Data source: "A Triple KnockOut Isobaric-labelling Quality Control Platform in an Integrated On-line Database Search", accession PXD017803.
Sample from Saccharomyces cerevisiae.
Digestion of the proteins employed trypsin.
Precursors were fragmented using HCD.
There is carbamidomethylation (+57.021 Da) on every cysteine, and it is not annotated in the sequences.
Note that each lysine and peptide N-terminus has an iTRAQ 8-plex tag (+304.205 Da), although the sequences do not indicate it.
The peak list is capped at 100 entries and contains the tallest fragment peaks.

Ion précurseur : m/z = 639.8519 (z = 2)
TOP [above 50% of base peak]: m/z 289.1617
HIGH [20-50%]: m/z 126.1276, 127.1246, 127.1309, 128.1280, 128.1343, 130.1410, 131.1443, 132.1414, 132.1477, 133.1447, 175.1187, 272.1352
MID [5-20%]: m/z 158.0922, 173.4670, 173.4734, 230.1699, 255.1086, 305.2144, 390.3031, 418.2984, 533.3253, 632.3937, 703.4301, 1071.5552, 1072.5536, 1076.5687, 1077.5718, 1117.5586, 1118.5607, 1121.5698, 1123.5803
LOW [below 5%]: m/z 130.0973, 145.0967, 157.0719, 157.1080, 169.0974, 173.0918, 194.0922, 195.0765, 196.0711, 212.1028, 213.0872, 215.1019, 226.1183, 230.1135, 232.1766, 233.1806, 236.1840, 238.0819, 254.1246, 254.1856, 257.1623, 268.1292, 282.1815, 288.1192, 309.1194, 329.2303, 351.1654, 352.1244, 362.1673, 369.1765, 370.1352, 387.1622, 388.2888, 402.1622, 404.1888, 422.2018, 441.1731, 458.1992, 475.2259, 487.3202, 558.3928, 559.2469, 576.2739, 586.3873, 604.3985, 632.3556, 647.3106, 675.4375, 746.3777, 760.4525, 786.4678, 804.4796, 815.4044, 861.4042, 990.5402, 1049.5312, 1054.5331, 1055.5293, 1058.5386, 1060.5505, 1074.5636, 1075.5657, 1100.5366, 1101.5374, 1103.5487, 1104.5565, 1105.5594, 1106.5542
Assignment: LS[Formyl]VATADNR - 90%
Modified residues: formylation on S2
Calculated mass: 1277.6882 Da
Error: +0.8 ppm
Intensity explained: 32%
Bond coverage: 8 of 8
Protein match: Elongation factor 3A (YEF3, P16521)
Protein's organism: Saccharomyces cerevisiae
Order not shown by the fragments: none
Identified fragments:
- 289.16: y2
- 272.14: y2-17
- 175.12: y1
- 533.33: b2
- 703.43: b4
- 632.39: b3
- 305.21: cleaved tag
- 418.30: b1
- 158.09: y1-17
- 390.30: a1
- 604.40: a3
- 404.19: y3
- 475.23: y4
- 647.31: y6
- 387.16: y3-17
- 576.27: y5
- 990.54: b7
- 804.48: b5
- 746.38: y7
- 288.12: TAD internal
- 458.20: y4-17
- 786.47: b5-18
- 861.40: y8
- 675.44: a4
- 157.11: y1-18
- 559.25: y5-17
- 402.16: TADN internal
- 422.20: y8-18^2